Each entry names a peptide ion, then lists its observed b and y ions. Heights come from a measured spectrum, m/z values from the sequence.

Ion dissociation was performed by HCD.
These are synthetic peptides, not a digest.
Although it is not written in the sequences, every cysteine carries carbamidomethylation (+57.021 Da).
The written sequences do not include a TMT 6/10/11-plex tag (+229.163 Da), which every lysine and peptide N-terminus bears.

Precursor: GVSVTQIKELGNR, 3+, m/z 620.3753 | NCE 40
> 175.1190  100 <y1>
> 287.1917  19 <b1>
> 346.1833  8 <y3>
> 386.2601  15 <b2>
> 459.2674  19 <y4>
> 473.2921  23 <b3>
> 572.3605  15 <b4>
> 636.4080  12 <b8++>
> 644.3828  4 <y9++>
> 673.4082  12 <b5>
> 700.9293  19 <b9++>
> 737.4330  8 <y11++>
> 757.4713  4 <b10++>
> 801.4668  15 <b6>
> 843.0035  15 <b12++>
> 914.5508  8 <b7>
> 1058.6520  4 <y7>
> 1287.7582  8 <y9>
> 1473.8586  4 <y11>

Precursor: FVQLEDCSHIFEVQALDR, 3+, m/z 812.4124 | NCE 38
> 175.1190  58 <y1>
> 290.1459  6 <y2>
> 377.2386  22 <b1>
> 403.2299  5 <y3>
> 474.2671  13 <y4>
> 476.3070  28 <b2>
> 602.3256  13 <y5>
> 604.3656  51 <b3>
> 614.3276  6 <y10++>
> 673.3240  37 <b9++>
> 701.3940  30 <y6>
> 717.4497  28 <b4>
> 729.8661  12 <b10++>
> 737.8590  3 <y12++>
> 795.3725  2 <y13++>
> 803.4003  6 <b11++>
> 830.4366  29 <y7>
> 846.4922  20 <b5>
> 867.9216  10 <b12++>
> 916.4358  1 <y15++>
> 917.4558  4 <b13++>
> 961.5192  35 <b6>
> 977.5051  100 <y8>
> 981.4850  1 <b14++>
> 1090.5891  42 <y9>
> 1121.5498  16 <b7>
> 1208.5819  28 <b8>
> 1227.6481  7 <y10>
> 1314.6801  3 <y11>
> 1474.7107  1 <y12>

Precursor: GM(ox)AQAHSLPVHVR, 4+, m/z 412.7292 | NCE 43
> 175.1190  100 <y1>
> 206.1268  27 <y3++>
> 274.1874  68 <y2>
> 287.1917  60 <b1>
> 304.1874  11 <y5++>
> 411.2463  80 <y3>
> 421.2130  15 <b6++>
> 434.2271  42 <b2>
> 464.7290  16 <b7++>
> 505.2642  13 <b3>
> 510.3147  20 <y4>
> 607.3674  42 <y5>
> 633.3228  22 <b4>
> 704.3599  27 <b5>
> 720.4515  6 <y6>
> 807.4835  20 <y7>

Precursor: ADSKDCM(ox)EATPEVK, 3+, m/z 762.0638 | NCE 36
> 301.2073  8 <b1>
> 351.2234  13 <y4++>
> 376.2757  32 <y1>
> 401.7472  2 <y5++>
> 416.2343  29 <b2>
> 430.7657  4 <b4++>
> 475.3441  27 <y2>
> 488.2792  67 <b5++>
> 503.2663  2 <b3>
> 568.2946  12 <b6++>
> 604.3867  8 <y3>
> 641.8123  4 <b7++>
> 701.4395  100 <y4>
> 706.3335  15 <b8++>
> 741.8521  16 <b9++>
> 792.3759  16 <b10++>
> 802.4872  20 <y5>
> 873.5243  11 <y6>
> 905.4236  5 <b12++>
> 934.9785  5 <y12++>
> 954.9578  2 <b13++>
> 975.5511  6 <b5>
> 992.4920  2 <y13++>
> 1002.5669  5 <y7>
> 1309.6329  3 <y9>
> 1583.7445  1 <b10>

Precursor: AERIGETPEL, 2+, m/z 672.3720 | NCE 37
> 132.1019  6 <y1>
> 261.1445  10 <y2>
> 301.2073  13 <b1>
> 358.1973  74 <y3>
> 378.7319  8 <b5++>
> 430.2499  13 <b2>
> 443.2532  60 <b6++>
> 459.2449  10 <y4>
> 493.7770  40 <b7++>
> 542.3034  12 <b8++>
> 586.3510  6 <b3>
> 606.8247  100 <b9++>
> 756.4565  3 <b5>
> 885.4991  22 <b6>
> 914.4942  13 <y8>
> 986.5468  14 <b7>
> 1043.5367  7 <y9>
> 1212.6422  4 <b9>

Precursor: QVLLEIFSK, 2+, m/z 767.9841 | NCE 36
> 358.2288  100 <b1>
> 376.2757  34 <y1>
> 457.2972  77 <b2>
> 463.3078  40 <y2>
> 570.3813  66 <b3>
> 610.3762  68 <y3>
> 683.4653  40 <b4>
> 723.4603  45 <y4>
> 812.5079  79 <b5>
> 852.5028  51 <y5>
> 925.5920  42 <b6>
> 965.5869  51 <y6>
> 1072.6604  13 <b7>
> 1078.6710  52 <y7>
> 1159.6924  10 <b8>
> 1177.7394  44 <y8>

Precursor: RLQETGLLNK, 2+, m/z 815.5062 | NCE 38
> 376.2757  100 <y1>
> 386.2713  65 <b1>
> 490.3187  73 <y2>
> 499.3554  12 <b2>
> 514.3085  4 <b7++>
> 570.8505  5 <b8++>
> 603.4027  35 <y3>
> 627.4139  13 <b3>
> 627.8720  5 <b9++>
> 716.4868  9 <y4>
> 756.4565  45 <b4>
> 773.5082  31 <y5>
> 857.5042  4 <b5>
> 874.5559  36 <y6>
> 914.5257  7 <b6>
> 1003.5985  16 <y7>
> 1027.6097  8 <b7>
> 1131.6571  14 <y8>
> 1140.6938  13 <b8>
> 1244.7412  25 <y9>
> 1254.7367  26 <b9>

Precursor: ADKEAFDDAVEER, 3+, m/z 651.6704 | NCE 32
> 175.1190  47 <y1>
> 301.2073  5 <b1>
> 304.1616  79 <y2>
> 387.2497  6 <b3++>
> 416.2343  29 <b2>
> 433.2041  3 <y3>
> 451.7710  24 <b4++>
> 487.2896  18 <b5++>
> 532.2725  3 <y4>
> 560.8238  11 <b6++>
> 603.3097  54 <y5>
> 618.3373  48 <b7++>
> 675.8507  100 <b8++>
> 711.3693  57 <b9++>
> 718.3366  29 <y6>
> 760.9035  31 <b10++>
> 769.3884  26 <y11++>
> 825.4248  51 <b11++>
> 826.9019  14 <y12++>
> 833.3635  7 <y7>
> 889.9461  25 <b12++>
> 980.4319  6 <y8>
> 1051.4691  10 <y9>
> 1180.5117  3 <y10>

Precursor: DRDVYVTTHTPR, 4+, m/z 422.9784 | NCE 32
> 175.1190  45 <y1>
> 251.1528  7 <b2++>
> 255.6428  37 <y4++>
> 272.1717  71 <y2>
> 306.1666  6 <y5++>
> 308.6662  36 <b3++>
> 345.1971  9 <b1>
> 356.6905  6 <y6++>
> 358.2004  24 <b4++>
> 373.2194  78 <y3>
> 406.2247  5 <y7++>
> 439.7321  100 <b5++>
> 473.2473  6 <b10+++>
> 489.2663  75 <b6++>
> 505.5982  4 <b11+++>
> 510.2783  47 <y4>
> 539.7902  55 <b7++>
> 590.3140  40 <b8++>
> 611.3260  15 <y5>
> 616.3252  2 <b3>
> 712.3737  13 <y6>
> 715.3936  4 <b4>
> 811.4421  2 <y7>
> 878.4570  14 <b5>
> 977.5254  6 <b6>
> 1078.5730  5 <b7>

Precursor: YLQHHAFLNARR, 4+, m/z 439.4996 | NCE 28
> 175.1190  21 <y1>
> 315.1957  16 <y5++>
> 328.8544  53 <y8+++>
> 374.5407  15 <y9+++>
> 386.2212  7 <b4++>
> 388.7299  14 <y6++>
> 393.2336  12 <b1>
> 424.2485  100 <y7++>
> 454.7506  10 <b5++>
> 490.2692  10 <b6++>
> 492.7780  86 <y8++>
> 506.3176  19 <b2>
> 516.3001  4 <y4>
> 561.3074  20 <y9++>
> 563.8034  6 <b7++>
> 620.3455  2 <b8++>
> 625.3367  3 <y10++>
> 634.3762  41 <b3>
> 677.3669  1 <b9++>
> 681.8787  2 <y11++>
> 771.4351  19 <b4>
> 776.4526  2 <y6>

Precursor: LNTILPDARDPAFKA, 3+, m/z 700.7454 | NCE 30
> 343.2543  3 <b1>
> 552.8218  100 <y8++>
> 669.8826  17 <b10++>
> 671.4290  8 <b4>
> 762.4711  11 <y5>
> 784.5130  6 <b5>
> 879.4910  3 <y14++>
> 996.5927  25 <b7>

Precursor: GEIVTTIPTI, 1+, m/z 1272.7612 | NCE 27
> 330.2024  2 <y3>
> 416.2343  3 <b2>
> 529.3184  7 <b3>
> 628.3867  18 <b4>
> 729.4344  14 <b5>
> 830.4821  39 <b6>
> 943.5662  100 <b7>
> 1040.6189  1 <b8>
> 1141.6666  3 <b9>

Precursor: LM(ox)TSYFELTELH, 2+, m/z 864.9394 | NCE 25
> 156.0768  100 <y1>
> 269.1608  36 <y2>
> 343.2543  3 <b1>
> 398.2034  10 <y3>
> 499.2511  11 <y4>
> 612.3351  7 <y5>
> 678.3694  3 <b4>
> 841.4327  10 <b5>
> 988.5011  9 <b6>
> 1117.5437  18 <b7>
> 1230.6278  8 <b8>
> 1331.6754  4 <b9>
> 1386.6246  2 <y11>
> 1460.7180  14 <b10>
> 1573.8021  21 <b11>

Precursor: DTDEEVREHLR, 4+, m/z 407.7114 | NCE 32
> 175.1190  32 <y1>
> 213.1346  5 <y3++>
> 270.4962  12 <y6+++>
> 288.2030  23 <y2>
> 313.5104  2 <y7+++>
> 345.1971  49 <b1>
> 355.7065  22 <y5++>
> 405.2407  100 <y6++>
> 425.2619  14 <y3>
> 446.2448  66 <b2>
> 469.7620  84 <y7++>
> 534.2833  73 <y8++>
> 537.7669  2 <b7++>
> 554.3045  11 <y4>
> 561.2718  92 <b3>
> 591.7968  19 <y9++>
> 602.2881  3 <b8++>
> 642.3206  1 <y10++>
> 690.3144  17 <b4>
> 819.3569  4 <b5>